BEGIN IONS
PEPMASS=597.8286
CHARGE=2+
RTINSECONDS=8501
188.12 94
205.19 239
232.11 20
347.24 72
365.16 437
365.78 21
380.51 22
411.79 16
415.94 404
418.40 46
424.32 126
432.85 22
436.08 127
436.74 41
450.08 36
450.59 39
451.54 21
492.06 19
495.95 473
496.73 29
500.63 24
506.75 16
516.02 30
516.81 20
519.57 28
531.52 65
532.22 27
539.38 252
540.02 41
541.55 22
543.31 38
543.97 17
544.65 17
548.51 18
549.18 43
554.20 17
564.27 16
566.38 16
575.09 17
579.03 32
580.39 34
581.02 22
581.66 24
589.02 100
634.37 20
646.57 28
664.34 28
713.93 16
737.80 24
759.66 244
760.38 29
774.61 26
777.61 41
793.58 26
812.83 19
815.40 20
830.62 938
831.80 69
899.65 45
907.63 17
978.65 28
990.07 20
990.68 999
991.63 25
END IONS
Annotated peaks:
y1-NH3+: 188.12
y1+: 205.19
y2-H2O+: 347.24
y2+: 365.16
b1+: 418.40
y3+: 436.08
b2+: 531.52
prec-H2O++: 589.02
b3+: 646.57
y5+: 664.34
b4+: 759.66
b5+: 830.62
b5+ iso1: 831.80
b6+: 990.68
b6+ iso1: 991.63
Ranking:
1) (+304.21)-ILDIAC(+57.02)W, probability 0.99
Elemental formula: C49[13C]7H88N10[15N]2O14S
Calculated mass: 1193.6439 Da
Precursor mass error: -1.1 ppm
Backbone bonds with an ion: 6 of 6
Termini: one end was not made by the enzyme
Order not fixed by the main ion series: none

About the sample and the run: Sample: Mus musculus. Sample details: material: retina; mixed conditions: nine mouse strains at 4, 12 and 18 months, both sexes, plus pooled carrier channel. Protein digestion was performed with trypsin. Instrument: Orbitrap Eclipse (fragmentation by CID). Fragment m/z values are accurate only to about 0.5.